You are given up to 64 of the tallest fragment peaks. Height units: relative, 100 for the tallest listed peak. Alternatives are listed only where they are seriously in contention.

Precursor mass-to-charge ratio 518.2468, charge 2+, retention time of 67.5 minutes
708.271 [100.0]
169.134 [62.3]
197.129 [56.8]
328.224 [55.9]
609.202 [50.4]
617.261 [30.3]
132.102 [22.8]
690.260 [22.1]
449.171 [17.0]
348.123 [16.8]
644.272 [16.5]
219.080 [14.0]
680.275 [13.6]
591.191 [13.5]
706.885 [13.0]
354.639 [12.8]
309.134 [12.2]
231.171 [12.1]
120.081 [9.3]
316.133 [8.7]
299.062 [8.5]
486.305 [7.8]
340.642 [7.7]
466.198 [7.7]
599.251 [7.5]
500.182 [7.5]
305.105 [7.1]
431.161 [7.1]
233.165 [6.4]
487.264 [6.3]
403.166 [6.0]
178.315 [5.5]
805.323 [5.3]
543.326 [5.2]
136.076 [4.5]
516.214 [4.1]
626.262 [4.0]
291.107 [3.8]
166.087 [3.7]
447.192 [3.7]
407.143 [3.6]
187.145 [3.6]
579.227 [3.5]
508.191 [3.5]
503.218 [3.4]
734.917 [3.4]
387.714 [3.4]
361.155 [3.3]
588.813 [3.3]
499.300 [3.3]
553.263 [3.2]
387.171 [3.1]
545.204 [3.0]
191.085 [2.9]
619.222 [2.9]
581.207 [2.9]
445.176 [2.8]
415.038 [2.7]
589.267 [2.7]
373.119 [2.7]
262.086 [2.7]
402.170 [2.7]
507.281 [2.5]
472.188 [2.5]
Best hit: M[Oxidation]AETC[Carbamidomethyl]VPVL
Conf.: 0.99
Modifications: oxidation on M1 and carbamidomethylation on C5 | Formula: C43H74N10O15S2 | Monoisotopic mass: 1034.4777 Da | From protein: Uromodulin (UMOD, P07911) | Taxon: Homo sapiens | Measured neutral mass: 1034.479 Da
Interpreted peaks: 132.102 -> y1 | 231.171 -> y2 | 328.224 -> y3 | 219.080 -> b2 | 348.123 -> b3 | 449.171 -> b4 | 609.202 -> b5 | 708.271 -> b6 | 805.323 -> b7 | 431.161 -> b4-H2O | 545.204 -> b5-CH4SO | 591.191 -> b5-H2O | 644.272 -> b6-CH4SO | 690.260 -> b6-H2O | 191.085 -> a2 | 581.207 -> a5 | 680.275 -> a6 | 169.134 -> int(VP-CO) | 197.129 -> int(VP) | 262.086 -> int(TC[Carbamidomethyl]) | 361.155 -> int(TC[Carbamidomethyl]V)

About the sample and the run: Sample from Homo sapiens. Cleavage enzyme: chymotrypsin. MS/MS fragmentation: HCD.